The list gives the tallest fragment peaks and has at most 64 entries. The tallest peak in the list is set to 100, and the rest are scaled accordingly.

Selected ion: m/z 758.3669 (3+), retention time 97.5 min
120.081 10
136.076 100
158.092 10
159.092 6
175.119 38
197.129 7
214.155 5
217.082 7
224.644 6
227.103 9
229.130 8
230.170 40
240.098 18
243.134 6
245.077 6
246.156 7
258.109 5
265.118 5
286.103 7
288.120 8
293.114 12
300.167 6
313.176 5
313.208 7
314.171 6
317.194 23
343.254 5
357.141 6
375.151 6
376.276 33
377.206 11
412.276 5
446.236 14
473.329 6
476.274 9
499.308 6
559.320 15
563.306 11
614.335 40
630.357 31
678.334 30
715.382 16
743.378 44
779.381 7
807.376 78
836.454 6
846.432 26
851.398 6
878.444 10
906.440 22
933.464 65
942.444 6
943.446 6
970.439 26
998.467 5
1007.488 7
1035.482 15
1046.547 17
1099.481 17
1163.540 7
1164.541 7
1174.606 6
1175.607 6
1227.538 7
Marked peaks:
136.076,Imm-Y
807.376,b5
933.464,y9
743.378,b5-CH4SO
230.170,tag ion
614.335,b4-CH4SO
175.119,y1
630.357,y6
678.334,b4
846.432,y8
970.439,b6
317.194,y3
906.440,b6-CH4SO
240.098,internal EQ-H2O
1046.547,y10
1099.481,b7
1035.482,b7-CH4SO
559.320,y5
446.236,y4
293.114,internal EY
563.306,b3
377.206,b1
158.092,y1-NH3
476.274,b2
288.120,internal SEA
229.130,y2-NH3
217.082,internal SE
1227.538,b8
779.381,a5
1164.541,b8-CH4SO M+1
246.156,y2
1163.540,b8-CH4SO
943.446,a6 M+1
314.171,internal EAL
499.308,b3-CH4SO
243.134,internal LE
300.167,y3-NH3
375.151,internal SSEA
245.077,internal DE
1175.607,y11 M+1
1174.606,y11
942.444,a6
265.118,internal EY-CO
412.276,b2-CH4SO
258.109,internal EQ
Likeliest peptide: [TMT6plex]-M[Oxidation]VSDEYEQLSSEALEAAR
Conf.: high, 99%
Molecular formula: C92[13C]4H154N23[15N]O37S | Monoisotopic mass: 2272.0732 Da | Backbone bonds with an ion: 16 of 17 | Measured neutral mass: 2272.079 Da | Stretches of unproven order: S11-E12

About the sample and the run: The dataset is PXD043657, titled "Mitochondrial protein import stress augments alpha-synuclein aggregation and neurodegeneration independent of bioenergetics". Species of origin: Mus musculus. Sample details: material: spinal cord, Triton X-100 insoluble fraction; extract: 0.5% Triton X-100 insoluble fraction. Enzymatic digestion was performed using trypsin. The data come from Orbitrap Fusion Lumos.